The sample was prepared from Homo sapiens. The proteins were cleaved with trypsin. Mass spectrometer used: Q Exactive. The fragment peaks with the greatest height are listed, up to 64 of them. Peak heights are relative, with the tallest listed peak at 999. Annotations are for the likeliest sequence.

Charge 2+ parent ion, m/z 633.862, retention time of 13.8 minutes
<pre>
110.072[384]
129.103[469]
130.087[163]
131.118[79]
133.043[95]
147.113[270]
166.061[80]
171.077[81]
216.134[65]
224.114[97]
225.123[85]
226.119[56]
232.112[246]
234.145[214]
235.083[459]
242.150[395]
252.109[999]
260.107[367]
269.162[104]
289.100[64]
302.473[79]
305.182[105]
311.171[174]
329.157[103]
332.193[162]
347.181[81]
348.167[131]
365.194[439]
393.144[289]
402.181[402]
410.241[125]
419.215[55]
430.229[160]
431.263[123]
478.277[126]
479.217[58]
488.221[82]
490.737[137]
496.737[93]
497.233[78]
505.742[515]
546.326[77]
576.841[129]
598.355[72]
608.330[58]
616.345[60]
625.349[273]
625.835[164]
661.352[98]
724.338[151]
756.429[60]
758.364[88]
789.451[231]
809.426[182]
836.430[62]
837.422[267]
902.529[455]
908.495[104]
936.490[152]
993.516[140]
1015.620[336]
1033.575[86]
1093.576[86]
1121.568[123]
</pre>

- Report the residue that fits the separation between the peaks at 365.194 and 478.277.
  gap=113.083; residue=leucine or isoleucine (L/I); residue mass=113.084

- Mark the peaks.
  147.113,y1
234.145,y2
305.182,y3
546.326,y5
661.352,y6
789.451,y7
902.529,y8
1015.620,y9
576.841,y10++
252.109,b2
365.194,b3
478.277,b4
1033.575,b9
129.103,y1-H2O
130.087,y1-NH3
216.134,y2-H2O
235.083,b2-NH3
347.181,b3-H2O
348.167,b3-NH3
224.114,a2
625.349,precursor-NH3++
242.150,internal QL
110.072,imm(H)

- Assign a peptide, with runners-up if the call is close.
  NHIIKDQLASK
ID confidence: 99%

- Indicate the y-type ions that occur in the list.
  y1, y2, y3, y5, y6, y7, y8, y9 and y10.